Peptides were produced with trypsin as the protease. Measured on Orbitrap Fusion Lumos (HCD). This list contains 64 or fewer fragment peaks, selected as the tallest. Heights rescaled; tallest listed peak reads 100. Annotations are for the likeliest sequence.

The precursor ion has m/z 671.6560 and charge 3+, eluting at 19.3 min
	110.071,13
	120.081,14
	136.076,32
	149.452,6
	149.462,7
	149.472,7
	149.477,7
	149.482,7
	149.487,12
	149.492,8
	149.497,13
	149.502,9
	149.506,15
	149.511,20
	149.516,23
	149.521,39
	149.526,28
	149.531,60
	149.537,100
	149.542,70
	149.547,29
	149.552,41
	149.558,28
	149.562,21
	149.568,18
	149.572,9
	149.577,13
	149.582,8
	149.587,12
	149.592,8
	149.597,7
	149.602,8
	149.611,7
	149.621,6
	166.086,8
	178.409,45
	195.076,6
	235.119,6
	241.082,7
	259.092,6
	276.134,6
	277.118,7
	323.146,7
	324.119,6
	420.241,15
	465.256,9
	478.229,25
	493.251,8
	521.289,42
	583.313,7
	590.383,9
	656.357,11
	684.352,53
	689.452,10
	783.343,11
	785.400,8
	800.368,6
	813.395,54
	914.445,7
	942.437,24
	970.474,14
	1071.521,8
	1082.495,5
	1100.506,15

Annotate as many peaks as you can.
{"Imm-H": 110.071, "Imm-F": 120.081, "Imm-Y": 136.076, "y1": 166.086, "y2-H2O": 276.134, "y2-NH3": 277.118, "internal QGH": 323.146, "b1": 420.241, "y4": 478.229, "b2": 521.289, "a3": 656.357, "b3": 684.352, "y7-NH3": 783.343, "a4": 785.400, "y7": 800.368, "b4": 813.395, "a5": 914.445, "b5": 942.437, "y9": 970.474, "y10": 1071.521, "b7-H2O": 1082.495, "b7": 1100.506}

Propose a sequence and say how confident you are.
[+304.2071]-DTYEETGLQGHPSQF (0.99)